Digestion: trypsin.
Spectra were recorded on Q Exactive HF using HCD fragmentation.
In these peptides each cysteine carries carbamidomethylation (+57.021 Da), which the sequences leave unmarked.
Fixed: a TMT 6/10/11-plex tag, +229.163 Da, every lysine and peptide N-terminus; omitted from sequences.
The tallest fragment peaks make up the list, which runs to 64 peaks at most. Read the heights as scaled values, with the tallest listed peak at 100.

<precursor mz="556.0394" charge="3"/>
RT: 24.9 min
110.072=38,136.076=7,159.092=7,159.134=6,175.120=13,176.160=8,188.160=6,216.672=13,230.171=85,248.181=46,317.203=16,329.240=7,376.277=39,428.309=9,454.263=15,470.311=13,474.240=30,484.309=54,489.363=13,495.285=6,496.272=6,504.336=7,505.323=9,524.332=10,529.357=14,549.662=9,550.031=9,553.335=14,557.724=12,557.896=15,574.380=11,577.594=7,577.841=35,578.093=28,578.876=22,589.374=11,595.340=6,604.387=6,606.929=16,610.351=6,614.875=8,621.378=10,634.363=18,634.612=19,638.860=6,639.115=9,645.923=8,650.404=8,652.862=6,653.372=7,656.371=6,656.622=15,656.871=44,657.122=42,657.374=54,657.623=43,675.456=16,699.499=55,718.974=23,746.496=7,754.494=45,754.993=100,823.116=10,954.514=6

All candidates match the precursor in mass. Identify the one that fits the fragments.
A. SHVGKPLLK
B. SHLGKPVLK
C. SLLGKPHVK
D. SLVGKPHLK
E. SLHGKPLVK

A, SHVGKPLLK. Matched b and y ions: 12 for A, 8 for B, 4 for C, 7 for D and 4 for E.

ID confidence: 99%
Interpreted peaks:
- 110.072: imm. H
- 230.171: whole tag
- 317.203: b1
- 376.277: y1
- 454.263: b2
- 484.309: b5^2+
- 489.363: y2
- 550.031: precursor-H2O^3+
- 553.335: b3
- 589.374: b7^2+
- 606.929: y7^2+
- 610.351: b4
- 645.923: b8^2+
- 675.456: y8^2+
- 699.499: y4